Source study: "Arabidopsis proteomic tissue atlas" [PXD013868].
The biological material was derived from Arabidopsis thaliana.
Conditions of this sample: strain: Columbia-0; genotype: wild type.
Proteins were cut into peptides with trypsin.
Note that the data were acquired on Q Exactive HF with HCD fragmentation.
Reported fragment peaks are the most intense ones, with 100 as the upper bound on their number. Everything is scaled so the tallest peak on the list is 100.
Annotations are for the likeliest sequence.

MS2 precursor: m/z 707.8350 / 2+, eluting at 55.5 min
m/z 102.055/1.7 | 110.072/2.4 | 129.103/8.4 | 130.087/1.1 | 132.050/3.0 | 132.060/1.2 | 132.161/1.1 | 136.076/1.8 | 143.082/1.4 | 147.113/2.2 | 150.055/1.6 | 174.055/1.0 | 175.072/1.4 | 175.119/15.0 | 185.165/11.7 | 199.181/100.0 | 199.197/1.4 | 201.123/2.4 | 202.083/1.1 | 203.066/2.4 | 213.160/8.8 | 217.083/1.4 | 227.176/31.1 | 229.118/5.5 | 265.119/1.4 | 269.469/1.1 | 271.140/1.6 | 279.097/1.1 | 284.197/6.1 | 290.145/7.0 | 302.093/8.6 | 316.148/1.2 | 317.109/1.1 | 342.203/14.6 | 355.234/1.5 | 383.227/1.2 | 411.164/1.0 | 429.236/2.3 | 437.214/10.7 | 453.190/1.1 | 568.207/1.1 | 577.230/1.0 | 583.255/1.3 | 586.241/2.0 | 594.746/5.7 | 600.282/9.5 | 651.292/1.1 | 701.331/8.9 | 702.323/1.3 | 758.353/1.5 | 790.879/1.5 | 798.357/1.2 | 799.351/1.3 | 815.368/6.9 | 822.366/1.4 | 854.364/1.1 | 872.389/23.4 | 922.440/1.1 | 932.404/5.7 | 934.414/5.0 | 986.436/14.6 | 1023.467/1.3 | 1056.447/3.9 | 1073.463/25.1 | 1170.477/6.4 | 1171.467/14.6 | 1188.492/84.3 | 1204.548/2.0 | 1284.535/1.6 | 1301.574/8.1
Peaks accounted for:
136.08	immonium Y
175.07	internal DS-CO
175.12	y(1)
199.18	a(2)
201.12	internal ID-CO
202.08	internal SN
203.07	internal DS
227.18	b(2)
229.12	internal ID
265.12	internal TY
290.15	y(2)
316.15	internal IDS
317.11	internal DSN
342.20	b(3)
429.24	b(4)
437.21	y(3)
583.26	y(4)-NH3
586.24	y(10)-NH3++
594.75	y(10)++
600.28	y(4)
651.29	y(11)++
701.33	y(5)
798.36	b(8)-NH3
815.37	y(6)
872.39	y(7)
986.44	y(8)
1056.45	y(9)-NH3
1073.46	y(9)
1170.48	y(10)-H2O
1171.47	y(10)-NH3
1188.49	y(10)
1301.57	y(11)
First choice: IIDSNGNTYFDR, secure, 99%
Molecular formula: C61H91N17O22 | Theoretical neutral mass: 1413.6525 Da | Bond coverage: 11 of 11 | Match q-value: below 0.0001 | Order taken from the database: none